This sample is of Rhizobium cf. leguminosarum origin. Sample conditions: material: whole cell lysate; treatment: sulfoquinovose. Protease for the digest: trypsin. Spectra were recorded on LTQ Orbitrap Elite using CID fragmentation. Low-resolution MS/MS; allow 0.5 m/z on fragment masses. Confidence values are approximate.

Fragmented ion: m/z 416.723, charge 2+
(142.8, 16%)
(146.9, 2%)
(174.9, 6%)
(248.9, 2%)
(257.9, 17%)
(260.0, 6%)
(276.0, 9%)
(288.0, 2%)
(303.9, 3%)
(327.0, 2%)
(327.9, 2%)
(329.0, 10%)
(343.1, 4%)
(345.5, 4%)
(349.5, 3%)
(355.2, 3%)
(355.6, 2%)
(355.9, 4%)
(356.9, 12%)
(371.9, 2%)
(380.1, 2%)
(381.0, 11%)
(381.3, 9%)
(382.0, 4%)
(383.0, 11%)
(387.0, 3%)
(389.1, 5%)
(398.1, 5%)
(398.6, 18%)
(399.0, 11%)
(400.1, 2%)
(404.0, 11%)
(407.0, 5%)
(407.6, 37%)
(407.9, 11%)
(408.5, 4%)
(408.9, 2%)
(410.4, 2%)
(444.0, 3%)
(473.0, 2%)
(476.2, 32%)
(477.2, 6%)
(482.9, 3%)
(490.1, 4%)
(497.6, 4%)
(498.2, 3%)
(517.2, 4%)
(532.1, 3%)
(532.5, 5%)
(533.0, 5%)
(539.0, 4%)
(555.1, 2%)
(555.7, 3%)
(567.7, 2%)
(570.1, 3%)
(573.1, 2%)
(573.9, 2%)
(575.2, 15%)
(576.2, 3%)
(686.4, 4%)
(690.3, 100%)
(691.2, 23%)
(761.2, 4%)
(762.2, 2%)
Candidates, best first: {"AADVSELK": 0.99}
PTMs: none | Bond coverage: 7 of 7 | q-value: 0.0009 | Observed mass: 831.431 Da | Cleavage: one end was not made by the enzyme
Ions assigned:
146.9 y1
257.9 b3
260.0 y2
329.0 a4
356.9 b4
381.0 y7^2+
389.1 y3
407.6 p-18^2+
444.0 b5
476.2 y4
477.2 y4 13C
555.1 b6-18
573.1 b6
575.2 y5
576.2 y5 13C
690.3 y6
691.2 y6 13C
761.2 y7
762.2 y7 13C